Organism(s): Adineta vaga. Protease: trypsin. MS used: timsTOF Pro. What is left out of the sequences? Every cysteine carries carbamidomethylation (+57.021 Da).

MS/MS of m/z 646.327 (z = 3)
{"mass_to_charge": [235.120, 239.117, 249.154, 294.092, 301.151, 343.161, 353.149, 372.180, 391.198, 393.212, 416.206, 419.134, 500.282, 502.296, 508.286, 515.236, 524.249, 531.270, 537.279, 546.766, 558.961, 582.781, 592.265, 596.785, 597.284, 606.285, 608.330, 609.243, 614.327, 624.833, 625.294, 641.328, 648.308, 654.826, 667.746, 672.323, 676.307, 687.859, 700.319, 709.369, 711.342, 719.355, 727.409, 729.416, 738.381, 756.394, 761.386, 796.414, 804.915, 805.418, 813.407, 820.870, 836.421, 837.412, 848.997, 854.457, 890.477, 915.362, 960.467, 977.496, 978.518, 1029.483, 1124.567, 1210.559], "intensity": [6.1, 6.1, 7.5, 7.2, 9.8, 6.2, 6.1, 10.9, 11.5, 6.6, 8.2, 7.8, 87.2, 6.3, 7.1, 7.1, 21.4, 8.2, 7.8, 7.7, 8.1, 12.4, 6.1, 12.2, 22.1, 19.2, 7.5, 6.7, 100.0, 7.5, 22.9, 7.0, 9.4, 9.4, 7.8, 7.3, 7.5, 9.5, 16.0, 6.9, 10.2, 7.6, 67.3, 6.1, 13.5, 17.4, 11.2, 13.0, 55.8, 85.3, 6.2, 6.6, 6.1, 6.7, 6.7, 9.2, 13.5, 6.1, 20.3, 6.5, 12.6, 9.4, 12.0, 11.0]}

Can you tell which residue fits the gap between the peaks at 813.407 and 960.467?
A gap of 147.060 fits phenylalanine (F), residue mass 147.068.

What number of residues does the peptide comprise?
A total of 16 residues.

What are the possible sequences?
DNVPHHLFSYINPLDR
Estimated confidence: 99%

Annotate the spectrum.
ion	m/z
y4	500.282
y5	614.327
y6	727.409
y7	890.477
y8	977.496
y9	1124.567
y11^2	687.859
y12^2	756.394
y13^2	804.915
y14^2	854.457
b6	700.319
b7	813.407
b8	960.467
b9^2	524.249
b10	1210.559
b12^2	719.355
y13-NH3^2	796.414
b9-H2O	1029.483
b10-H2O^2	596.785
b10-NH3^2	597.284
a3	301.151
a6	672.323
int(PH)	235.120
int(PHH)	372.180
int(YIN)	391.198
y13^2 isotope	805.418